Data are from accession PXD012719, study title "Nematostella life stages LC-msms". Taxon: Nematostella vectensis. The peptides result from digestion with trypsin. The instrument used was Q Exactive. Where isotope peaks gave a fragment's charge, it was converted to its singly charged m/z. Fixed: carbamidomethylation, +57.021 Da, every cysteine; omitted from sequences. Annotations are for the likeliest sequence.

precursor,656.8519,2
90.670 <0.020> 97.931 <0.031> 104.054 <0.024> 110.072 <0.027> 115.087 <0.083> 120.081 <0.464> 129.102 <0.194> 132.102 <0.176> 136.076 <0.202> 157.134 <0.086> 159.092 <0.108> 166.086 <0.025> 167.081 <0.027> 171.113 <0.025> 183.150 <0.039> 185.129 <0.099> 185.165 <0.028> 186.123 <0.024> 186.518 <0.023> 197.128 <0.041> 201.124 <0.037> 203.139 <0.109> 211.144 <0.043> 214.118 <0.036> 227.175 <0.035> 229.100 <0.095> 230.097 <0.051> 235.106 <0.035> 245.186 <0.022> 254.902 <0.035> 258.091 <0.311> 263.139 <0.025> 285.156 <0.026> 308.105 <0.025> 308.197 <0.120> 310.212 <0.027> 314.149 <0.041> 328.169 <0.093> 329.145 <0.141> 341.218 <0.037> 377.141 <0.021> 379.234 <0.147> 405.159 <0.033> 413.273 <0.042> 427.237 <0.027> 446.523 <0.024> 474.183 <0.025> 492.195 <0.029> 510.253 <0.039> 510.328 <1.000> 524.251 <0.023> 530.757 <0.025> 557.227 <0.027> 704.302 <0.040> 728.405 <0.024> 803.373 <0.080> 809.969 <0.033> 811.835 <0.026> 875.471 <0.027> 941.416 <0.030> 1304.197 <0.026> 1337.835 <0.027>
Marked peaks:
  132.102 y1+ +L
  203.139 y2+ +A
  413.273 y4+ +PL
  510.328 y5+ +P
  214.118 b2+ +VN
  329.145 b3+ +D
  704.302 b6+ +FPM
  803.373 b7+ +V
  185.129 y2-H2O+
  186.123 a2+
  183.150 int. PL-CO
  197.128 int. VP
  211.144 int. PL
  229.100 int. PM
  308.197 int. PPL
  328.169 int. PMV
  379.234 int. PPLA
  104.054 imm. M
  120.081 imm. F
Match: VNDFPMVPPLAL
Certainty: high
Could also be: none in contention
Monoisotopic mass: 1311.6897 Da
Bond coverage: 7 of 11
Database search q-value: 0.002
Measured neutral mass: 1311.689 Da
Cleavage: one end was not made by the enzyme
Stretches of unproven order: V1-N2, F4-M6, P9-L10